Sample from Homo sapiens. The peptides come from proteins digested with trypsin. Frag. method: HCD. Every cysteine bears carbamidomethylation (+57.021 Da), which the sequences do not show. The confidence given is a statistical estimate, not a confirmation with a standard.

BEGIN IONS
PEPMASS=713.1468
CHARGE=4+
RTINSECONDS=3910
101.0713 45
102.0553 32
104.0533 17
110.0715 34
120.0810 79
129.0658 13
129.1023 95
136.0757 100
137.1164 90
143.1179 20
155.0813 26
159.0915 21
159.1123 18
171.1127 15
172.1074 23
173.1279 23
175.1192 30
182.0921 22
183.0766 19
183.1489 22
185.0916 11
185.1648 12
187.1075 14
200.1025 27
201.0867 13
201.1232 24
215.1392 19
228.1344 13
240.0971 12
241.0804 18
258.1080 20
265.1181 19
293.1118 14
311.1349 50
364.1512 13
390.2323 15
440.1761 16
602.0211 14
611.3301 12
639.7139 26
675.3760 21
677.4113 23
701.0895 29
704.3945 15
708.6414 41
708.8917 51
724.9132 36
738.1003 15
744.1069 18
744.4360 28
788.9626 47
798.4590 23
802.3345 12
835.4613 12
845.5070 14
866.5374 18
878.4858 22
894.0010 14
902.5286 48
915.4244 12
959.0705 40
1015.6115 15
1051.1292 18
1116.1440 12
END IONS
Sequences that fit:
* QAQEYEALLNIKVKLEAEIATYRR, almost certain, 99%
Modifications: none; Molecular formula: C127H209N35O39; Monoisotopic mass: 2848.5447 Da; Mass error: +4.7 ppm; Bonds covered: 14 of 23; Protein: Keratin, type I cytoskeletal 18 (KRT18, P05783)
Peak labels: {"imm Y": 136.0757, "prec-NH3 4+": 708.8917, "b3-NH3": 311.1349, "y15 2+": 902.5286, "y13 2+": 788.9626, "a1": 101.0713, "prec-H2O 4+": 708.6414, "y16 2+": 959.0705, "y12 2+": 724.9132, "imm E": 102.0553, "y1": 175.1192, "y18 3+": 701.0895, "y19 3+ iso1": 744.4360, "b2": 200.1025, "y16 3+": 639.7139, "a2": 172.1074, "y17 3+": 677.4113, "y20 3+": 798.4590, "b2-H2O": 182.0921, "y11 2+": 675.3760, "internal QE": 258.1080, "internal TY": 265.1181, "b2-NH3": 183.0766, "y18 2+": 1051.1292, "y19 3+": 744.1069, "b4-NH3": 440.1761, "y6 2+": 390.2323, "y17 2+": 1015.6115, "y15 3+": 602.0211, "internal EY": 293.1118, "y14 2+": 845.5070, "internal LN": 228.1344, "internal EA": 201.0867, "internal YEA": 364.1512, "internal QE-H2O": 240.0971, "y10 2+": 611.3301, "b8-H2O": 915.4244, "b7-H2O": 802.3345}